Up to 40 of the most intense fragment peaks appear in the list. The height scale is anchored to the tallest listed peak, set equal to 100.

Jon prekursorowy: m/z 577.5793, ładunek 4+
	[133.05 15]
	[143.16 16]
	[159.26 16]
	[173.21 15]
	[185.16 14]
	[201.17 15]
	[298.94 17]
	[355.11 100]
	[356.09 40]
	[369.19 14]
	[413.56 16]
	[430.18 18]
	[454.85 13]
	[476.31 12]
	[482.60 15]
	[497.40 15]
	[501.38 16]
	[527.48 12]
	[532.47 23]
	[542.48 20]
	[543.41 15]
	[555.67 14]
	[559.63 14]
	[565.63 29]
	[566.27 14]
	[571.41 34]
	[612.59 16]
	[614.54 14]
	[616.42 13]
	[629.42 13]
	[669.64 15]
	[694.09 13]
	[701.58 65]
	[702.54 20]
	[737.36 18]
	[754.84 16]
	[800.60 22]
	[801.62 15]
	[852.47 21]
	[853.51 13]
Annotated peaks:
430.18 → y4
501.38 → y5
614.54 → y6
701.58 → y7
800.60 → y8
527.48 → b5
737.36 → b7
369.19 → b7++
852.47 → b8
754.84 → b15++
355.11 → y3-H2O
143.16 → a2
702.54 → y7 isotope
853.51 → b8 isotope
Peptide: GLERAPIDIGEAGDIVSIAGLLK
How sure: fairly high
Alternatives: none in contention
PTMs: none
Molecular formula: C102H175N27O33
Theoretical neutral mass: 2306.2846 Da
Precursor mass error: +1.5 ppm
Matched intensity: 45%
Bond coverage: 8 of 22
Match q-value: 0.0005
Organism: Methylorubrum extorquens
Residues whose order the peaks leave open: G1-A5, P6-I7, I9-I15, G20-K23

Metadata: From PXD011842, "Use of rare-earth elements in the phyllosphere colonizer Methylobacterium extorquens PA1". The sample was taken from Methylorubrum extorquens PA1. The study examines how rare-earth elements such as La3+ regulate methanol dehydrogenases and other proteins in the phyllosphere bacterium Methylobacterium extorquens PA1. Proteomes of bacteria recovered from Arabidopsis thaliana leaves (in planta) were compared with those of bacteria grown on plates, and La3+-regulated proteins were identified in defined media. The sample: strain: PA1; material: bacterial cells. Cleavage enzyme: trypsin. Acquired on Orbitrap Fusion with HCD. Fragments were measured at unit resolution, so match them within 0.5 m/z.